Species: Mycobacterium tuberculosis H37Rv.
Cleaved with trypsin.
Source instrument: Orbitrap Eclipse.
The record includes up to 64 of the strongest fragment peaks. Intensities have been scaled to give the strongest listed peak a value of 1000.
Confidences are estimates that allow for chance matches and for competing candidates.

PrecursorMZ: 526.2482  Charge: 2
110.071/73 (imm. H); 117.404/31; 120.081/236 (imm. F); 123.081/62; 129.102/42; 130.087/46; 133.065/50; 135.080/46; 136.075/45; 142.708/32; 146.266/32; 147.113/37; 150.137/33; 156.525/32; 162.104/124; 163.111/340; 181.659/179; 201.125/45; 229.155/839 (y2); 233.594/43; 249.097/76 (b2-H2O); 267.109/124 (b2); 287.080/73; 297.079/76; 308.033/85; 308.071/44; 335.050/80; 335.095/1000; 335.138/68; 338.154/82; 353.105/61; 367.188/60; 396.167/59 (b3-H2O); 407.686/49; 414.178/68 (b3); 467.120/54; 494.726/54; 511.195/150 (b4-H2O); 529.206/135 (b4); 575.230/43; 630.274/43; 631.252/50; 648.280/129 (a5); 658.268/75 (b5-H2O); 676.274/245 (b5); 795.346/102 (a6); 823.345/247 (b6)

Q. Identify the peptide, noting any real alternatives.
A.
#1 EHFDFFPL (98%)

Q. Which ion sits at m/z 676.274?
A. The ion b5 accounts for m/z 676.274: the first 5 residues (EHFDF), charge 1+.

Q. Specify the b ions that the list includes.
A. b2, b3, b4, b5 and b6.

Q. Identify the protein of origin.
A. Polyribonucleotide nucleotidyltransferase (pnp, P9WI57), residues 64 to 71.